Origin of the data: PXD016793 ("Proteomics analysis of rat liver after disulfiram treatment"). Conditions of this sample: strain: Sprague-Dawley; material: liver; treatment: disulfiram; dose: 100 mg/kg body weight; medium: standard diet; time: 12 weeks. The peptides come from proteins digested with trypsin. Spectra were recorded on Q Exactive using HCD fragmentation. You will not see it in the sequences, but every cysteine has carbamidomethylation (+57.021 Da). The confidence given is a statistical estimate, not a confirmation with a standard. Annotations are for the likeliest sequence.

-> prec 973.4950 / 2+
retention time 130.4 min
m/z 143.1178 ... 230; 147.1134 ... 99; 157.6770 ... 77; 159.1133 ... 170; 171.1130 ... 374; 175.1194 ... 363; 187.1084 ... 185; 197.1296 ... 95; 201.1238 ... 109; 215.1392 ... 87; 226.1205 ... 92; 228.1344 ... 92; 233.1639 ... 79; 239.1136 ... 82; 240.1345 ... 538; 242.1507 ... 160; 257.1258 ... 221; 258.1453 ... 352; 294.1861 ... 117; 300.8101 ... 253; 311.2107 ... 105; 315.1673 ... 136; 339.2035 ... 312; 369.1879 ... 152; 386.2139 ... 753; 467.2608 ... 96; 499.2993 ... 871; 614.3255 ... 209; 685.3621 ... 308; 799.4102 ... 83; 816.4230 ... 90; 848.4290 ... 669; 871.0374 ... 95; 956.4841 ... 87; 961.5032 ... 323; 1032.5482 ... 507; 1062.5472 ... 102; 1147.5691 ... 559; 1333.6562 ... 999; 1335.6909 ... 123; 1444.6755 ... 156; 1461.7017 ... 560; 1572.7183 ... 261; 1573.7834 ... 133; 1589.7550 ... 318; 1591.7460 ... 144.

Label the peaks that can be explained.
175.1194 y1 +R, 386.2139 y3 +PN, 499.2993 y4 +L, 614.3255 y5 +D, 685.3621 y6 +A, 848.4290 y7 +Y, 961.5032 y8 +I, 1032.5482 y9 +A, 1147.5691 y10 +D, 1333.6562 y11 +W, 1461.7017 y12 +Q, 171.1130 b2 +GL, 258.1453 b3 +S, 799.4102 b7, 369.1879 y3-17, 1444.6755 y12-17, 240.1345 b3-18, 339.2035 b4-18, 467.2608 b5-18, 143.1178 a2, 159.1133 int. SV-28, 187.1084 int. SV, 201.1238 int. LS, 228.1344 int. VQ, 257.1258 int. QQ, 315.1673 int. SVQ

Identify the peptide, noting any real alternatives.
GLSVQQWDAIYADLPNR, probability 99%

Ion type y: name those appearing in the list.
y1, y3, y4, y5, y6, y7, y8, y9, y10, y11 and y12.

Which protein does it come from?
Phosphoacetylglucosamine mutase (Pgm3, A6I1U8), residues 434 to 450.

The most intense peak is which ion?
m/z 1333.6562 represents y11, namely the last 11 residues (WDAIYADLPNR), charge 1+.

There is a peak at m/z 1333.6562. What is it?
The m/z 1333.6562 peak is y11, meaning the last 11 residues (WDAIYADLPNR), charge 1+.